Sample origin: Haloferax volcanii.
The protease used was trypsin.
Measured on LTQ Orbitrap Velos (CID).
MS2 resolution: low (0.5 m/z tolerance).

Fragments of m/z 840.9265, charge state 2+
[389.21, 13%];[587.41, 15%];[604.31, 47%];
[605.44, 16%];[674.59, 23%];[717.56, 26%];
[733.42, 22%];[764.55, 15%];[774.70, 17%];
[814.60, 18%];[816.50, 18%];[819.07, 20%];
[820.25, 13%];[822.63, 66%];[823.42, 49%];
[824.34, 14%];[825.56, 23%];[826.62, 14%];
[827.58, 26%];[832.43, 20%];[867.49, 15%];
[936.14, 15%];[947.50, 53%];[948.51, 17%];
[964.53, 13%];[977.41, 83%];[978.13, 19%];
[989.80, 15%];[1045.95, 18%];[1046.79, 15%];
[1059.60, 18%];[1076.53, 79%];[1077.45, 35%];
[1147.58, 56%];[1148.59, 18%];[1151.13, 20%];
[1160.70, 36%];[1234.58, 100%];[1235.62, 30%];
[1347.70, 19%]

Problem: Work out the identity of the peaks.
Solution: 389.21 [y3 +TLR], 604.31 [y5 +SQ], 717.56 [y6 +I], 832.43 [y7 +D], 947.50 [y8 +D], 1076.53 [y9 +E], 1147.58 [y10 +A], 1234.58 [y11 +S], 1347.70 [y12 +L], 674.59 [y12^2], 964.53 [b9], 587.41 [b6-H2O or y5-NH3], 1059.60 [b10-H2O or y9-NH3], 948.51 [y8 M+1], 1148.59 [y10 M+1], 1235.62 [y11 M+1]

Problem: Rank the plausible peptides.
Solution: YGILSAEDDISQTLR (99%)

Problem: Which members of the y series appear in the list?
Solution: y3, y5, y6, y7, y8, y9, y10, y11 and y12.

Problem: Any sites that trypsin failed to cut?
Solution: No.

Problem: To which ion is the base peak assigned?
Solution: The annotation at m/z 1234.58 is y11, which stands for the last 11 residues (SAEDDISQTLR), charge 1+.